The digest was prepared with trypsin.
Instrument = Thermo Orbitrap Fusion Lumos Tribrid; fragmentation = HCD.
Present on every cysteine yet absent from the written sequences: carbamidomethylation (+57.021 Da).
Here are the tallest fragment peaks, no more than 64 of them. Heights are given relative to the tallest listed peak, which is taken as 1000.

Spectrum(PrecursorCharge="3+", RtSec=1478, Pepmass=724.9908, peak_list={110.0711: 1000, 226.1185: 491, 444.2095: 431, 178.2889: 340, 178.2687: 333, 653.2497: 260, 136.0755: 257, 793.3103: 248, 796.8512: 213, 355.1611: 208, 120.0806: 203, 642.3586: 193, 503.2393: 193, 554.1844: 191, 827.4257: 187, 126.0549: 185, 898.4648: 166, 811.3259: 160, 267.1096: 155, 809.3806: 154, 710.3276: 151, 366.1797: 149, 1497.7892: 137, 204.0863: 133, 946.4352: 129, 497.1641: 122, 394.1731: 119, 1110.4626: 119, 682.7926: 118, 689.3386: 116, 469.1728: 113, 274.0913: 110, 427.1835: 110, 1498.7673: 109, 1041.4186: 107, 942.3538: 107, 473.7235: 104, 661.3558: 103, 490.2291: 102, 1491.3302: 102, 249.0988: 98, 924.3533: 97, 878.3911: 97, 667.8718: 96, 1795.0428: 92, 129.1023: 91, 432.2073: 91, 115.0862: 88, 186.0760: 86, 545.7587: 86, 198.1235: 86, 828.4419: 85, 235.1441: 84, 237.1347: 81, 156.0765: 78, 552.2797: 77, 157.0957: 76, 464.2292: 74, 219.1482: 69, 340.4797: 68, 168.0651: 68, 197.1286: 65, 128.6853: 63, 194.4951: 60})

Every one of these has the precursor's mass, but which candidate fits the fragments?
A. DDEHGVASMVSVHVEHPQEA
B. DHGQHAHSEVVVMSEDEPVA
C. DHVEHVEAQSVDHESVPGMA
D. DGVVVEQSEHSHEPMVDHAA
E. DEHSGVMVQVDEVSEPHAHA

A = DDEHGVASMVSVHVEHPQEA.

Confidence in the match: confident
Fragment assignments: 110.0711 immonium H | 355.1611 internal-PQE | 366.1797 internal-HVE | 427.1835 y4-NH3 | 444.2095 y4 | 473.7235 y8^2+ | 497.1641 b4 | 503.2393 internal-HVEH | 554.1844 b5 | 653.2497 b6 | 682.7926 b13^2+ | 793.3103 b8-H2O | 796.8512 b15^2+ | 809.3806 y7 | 811.3259 b8 | 924.3533 b9-H2O | 942.3538 b9 | 946.4352 y8 | 1041.4186 b10 | 1110.4626 b11-H2O